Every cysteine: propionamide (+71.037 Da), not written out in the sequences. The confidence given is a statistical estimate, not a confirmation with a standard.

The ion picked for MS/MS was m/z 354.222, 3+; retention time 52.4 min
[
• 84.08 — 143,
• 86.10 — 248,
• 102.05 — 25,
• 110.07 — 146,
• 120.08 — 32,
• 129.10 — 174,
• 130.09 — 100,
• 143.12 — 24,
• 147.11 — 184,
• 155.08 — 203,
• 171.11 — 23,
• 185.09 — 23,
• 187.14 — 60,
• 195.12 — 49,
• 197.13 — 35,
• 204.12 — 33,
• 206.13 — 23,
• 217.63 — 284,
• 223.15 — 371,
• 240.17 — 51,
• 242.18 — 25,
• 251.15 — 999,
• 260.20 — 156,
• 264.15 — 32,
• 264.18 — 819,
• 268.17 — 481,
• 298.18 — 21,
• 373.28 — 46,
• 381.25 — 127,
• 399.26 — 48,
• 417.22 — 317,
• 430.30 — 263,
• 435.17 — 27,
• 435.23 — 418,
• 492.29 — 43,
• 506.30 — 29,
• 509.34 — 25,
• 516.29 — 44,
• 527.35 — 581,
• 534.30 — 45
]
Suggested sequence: HLPSVPGLLK
Assignment confidence: 99%
Other possibilities: nothing close
Explained intensity: 90%
Cleavages seen: 7 of 9
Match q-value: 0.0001
Protein: Amine oxidase [flavin-containing] B (MAOB, P56560)
Protein positions: 485-494
Taxon: Bos taurus
Neutral mass: 1059.644 Da
Matched peaks: {"84.08": "Imm-K-NH3", "86.10": "Imm-L/I", "110.07": "Imm-H", "129.10": "y1-H2O+", "130.09": "y1-NH3+", "143.12": "int GL-CO", "147.11": "y1+", "155.08": "int PG", "171.11": "int GL", "185.09": "int PS", "187.14": "y3++", "197.13": "int VP", "223.15": "a2+", "242.18": "y2-H2O+", "251.15": "b2+", "260.20": "y2+", "264.18": "y5++", "268.17": "int PGL", "298.18": "int LPS", "373.28": "y3+", "381.25": "int PGLL", "417.22": "b4-H2O+", "430.30": "y4+", "435.23": "b4+", "506.30": "a5+", "516.29": "b5-H2O+", "527.35": "y5+", "534.30": "b5+"}

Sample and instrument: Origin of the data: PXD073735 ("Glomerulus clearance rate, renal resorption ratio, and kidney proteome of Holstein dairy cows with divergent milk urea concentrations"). The origin of the sample is Bos taurus. Peptides were produced with trypsin as the protease. Data acquired on Q Exactive HF.